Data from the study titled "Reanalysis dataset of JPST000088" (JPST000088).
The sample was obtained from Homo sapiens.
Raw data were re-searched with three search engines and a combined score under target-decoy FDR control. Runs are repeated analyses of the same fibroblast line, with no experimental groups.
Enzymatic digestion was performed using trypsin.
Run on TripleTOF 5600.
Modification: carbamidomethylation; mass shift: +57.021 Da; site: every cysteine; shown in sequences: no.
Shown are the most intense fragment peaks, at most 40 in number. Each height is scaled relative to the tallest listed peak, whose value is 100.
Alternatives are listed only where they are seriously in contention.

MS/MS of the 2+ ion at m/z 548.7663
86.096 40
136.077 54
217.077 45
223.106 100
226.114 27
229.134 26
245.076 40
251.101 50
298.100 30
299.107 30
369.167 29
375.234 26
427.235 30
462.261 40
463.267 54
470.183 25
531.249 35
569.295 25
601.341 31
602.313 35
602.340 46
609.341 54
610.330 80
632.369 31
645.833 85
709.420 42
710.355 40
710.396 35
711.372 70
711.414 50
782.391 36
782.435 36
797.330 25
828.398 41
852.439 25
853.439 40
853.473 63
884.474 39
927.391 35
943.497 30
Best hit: EDAATFSSLR
Reliability: 99%
Alternatives: -
PTMs: none; Calculated mass: 1095.5197 Da; Bond coverage: 5 of 9; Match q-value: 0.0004
Fragment annotation:
86.096	immonium L/I
245.076	b2
298.100	b3-H2O
375.234	y3
462.261	y4
470.183	b5-H2O
609.341	y5
710.396	y6